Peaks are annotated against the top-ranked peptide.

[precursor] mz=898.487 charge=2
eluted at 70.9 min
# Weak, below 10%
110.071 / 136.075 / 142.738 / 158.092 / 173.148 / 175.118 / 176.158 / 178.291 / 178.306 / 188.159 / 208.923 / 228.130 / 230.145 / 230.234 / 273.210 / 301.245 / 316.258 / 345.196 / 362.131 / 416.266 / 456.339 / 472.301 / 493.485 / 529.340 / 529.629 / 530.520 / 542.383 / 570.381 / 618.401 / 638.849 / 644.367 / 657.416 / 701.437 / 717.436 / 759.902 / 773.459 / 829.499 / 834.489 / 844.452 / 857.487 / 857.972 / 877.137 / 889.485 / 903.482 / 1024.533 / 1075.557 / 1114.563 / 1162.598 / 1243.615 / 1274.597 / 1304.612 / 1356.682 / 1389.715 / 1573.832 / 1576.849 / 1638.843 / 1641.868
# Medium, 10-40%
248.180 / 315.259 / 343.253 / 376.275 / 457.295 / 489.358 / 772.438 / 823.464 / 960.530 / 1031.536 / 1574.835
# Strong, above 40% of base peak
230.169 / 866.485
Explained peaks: intact tag = 230.169, a1 = 315.259, b1 = 343.253, y1 = 376.275, b2 = 457.295, y2 = 489.358, a3 = 542.383, b3 = 570.381, y3 = 618.401, b4 = 657.416, y4-CH4SO = 701.437, b5 = 772.438, y5-CH4SO = 829.499, p-CH4SO 2+ = 866.485, p-H2O 2+ = 889.485, b6 = 903.482, y6-CH4SO = 960.530, y6 = 1024.533, b7 = 1031.536, y7-CH4SO = 1075.557, y8-CH4SO = 1162.598, b9-CH4SO = 1243.615, y10-CH4SO = 1389.715
Peptide call: [TMT6plex]-INLSDMQM[Oxidation]EIK[TMT6plex]
Confidence: almost certain
Molecular formula: C71[13C]8H136N16[15N]2O24S2
Theoretical neutral mass: 1794.9625 Da
Bonds covered: 10 of 10
From protein: Vesicle-trafficking protein SEC22a (Sec22a, Q8BH47)
Residues: 136-146
Organism: Mus musculus
Observed mass: 1794.959 Da
Order not shown by the fragments: none

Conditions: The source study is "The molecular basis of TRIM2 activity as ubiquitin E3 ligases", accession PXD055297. The study's record names Homo sapiens and Mus musculus. Sample conditions: method: TMT isobaric labelling, high pH reversed-phase fractionation, nanoLC-MS/MS DDA; fraction: fraction 3. The proteins were cleaved with trypsin. Precursors were fragmented using HCD.